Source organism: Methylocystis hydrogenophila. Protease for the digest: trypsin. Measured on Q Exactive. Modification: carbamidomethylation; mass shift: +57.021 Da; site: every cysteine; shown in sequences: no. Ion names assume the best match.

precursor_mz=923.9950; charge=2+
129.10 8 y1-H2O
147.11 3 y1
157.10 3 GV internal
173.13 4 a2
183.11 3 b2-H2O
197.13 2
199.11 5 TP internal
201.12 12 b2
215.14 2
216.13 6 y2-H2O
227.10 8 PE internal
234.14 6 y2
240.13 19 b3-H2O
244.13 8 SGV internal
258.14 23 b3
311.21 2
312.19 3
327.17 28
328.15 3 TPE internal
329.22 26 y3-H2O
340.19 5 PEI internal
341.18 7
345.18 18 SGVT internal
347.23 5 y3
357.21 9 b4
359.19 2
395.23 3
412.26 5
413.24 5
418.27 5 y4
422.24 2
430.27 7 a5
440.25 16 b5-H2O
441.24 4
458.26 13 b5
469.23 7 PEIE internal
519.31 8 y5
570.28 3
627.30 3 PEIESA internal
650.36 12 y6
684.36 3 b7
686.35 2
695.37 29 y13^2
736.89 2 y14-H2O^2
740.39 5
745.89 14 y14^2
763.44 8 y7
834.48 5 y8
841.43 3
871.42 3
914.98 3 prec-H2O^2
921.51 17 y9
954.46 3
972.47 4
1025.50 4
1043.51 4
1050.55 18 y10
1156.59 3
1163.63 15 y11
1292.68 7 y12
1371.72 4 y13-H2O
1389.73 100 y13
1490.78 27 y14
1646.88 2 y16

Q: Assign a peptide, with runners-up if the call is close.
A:
  ISGVTPEIESAIMTALSK (confidence 0.99)

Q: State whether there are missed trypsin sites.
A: It has none.

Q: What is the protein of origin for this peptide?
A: non-specific serine/threonine protein kinase (EHO51_14945, A0A3G8M8V4, Methylocystis rosea), residues 234 to 251 (not unique: other genes encoding it, 1).

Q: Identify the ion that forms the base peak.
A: The peak at m/z 1389.73 is assigned to y13, which represents the last 13 residues (PEIESAIMTALSK), charge 1+.

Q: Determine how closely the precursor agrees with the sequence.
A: By calculation the m/z is 923.9952, which means an error of -0.2 ppm.